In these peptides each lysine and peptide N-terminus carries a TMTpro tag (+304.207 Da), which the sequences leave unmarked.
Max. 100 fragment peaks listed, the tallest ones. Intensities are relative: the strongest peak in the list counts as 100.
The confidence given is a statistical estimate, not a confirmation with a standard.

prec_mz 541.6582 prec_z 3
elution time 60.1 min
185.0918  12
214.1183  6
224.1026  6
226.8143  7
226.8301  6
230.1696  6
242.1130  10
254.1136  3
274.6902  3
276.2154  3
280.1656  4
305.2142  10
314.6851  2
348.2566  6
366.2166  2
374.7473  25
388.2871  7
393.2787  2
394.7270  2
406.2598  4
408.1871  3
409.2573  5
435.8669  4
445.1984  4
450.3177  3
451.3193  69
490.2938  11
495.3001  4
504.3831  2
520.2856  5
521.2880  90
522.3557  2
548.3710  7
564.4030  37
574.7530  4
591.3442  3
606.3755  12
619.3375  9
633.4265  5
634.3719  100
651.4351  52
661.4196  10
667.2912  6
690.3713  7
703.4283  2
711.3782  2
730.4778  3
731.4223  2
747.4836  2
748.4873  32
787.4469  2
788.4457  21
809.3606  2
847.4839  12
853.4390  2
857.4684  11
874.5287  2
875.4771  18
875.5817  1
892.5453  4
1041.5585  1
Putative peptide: TDLPGSPSLK
Confidence: 0.99
Alternatives: none in contention
Theoretical neutral mass: 1621.9536 Da | Share of listed intensity explained: 79% | Bonds covered: 9 of 9 | Stretches of unproven order: none
Identified fragments:
451.3193: y1
564.4030: y2
651.4351: y3
748.4873: y4
374.7473: y4++
892.5453: y6
495.3001: y7++
406.2598: b1
521.2880: b2
634.3719: b3
731.4223: b4
788.4457: b5
875.4771: b6
633.4265: y3-H2O
730.4778: y4-H2O
409.2573: y5-H2O++
874.5287: y6-H2O
857.4684: b6-H2O
1041.5585: b8-H2O
606.3755: a3
703.4283: a4
847.4839: a6
185.0918: int SP
224.1026: int PGS-H2O
242.1130: int PGS
305.2142: cleaved tag

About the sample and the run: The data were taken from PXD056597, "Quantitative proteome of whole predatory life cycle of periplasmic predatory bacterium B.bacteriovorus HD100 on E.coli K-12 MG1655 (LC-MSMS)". The origin of the sample is Bdellovibrio bacteriovorus HD100. Proteolysis: trypsin. Mass spectrometer: Orbitrap Fusion Lumos.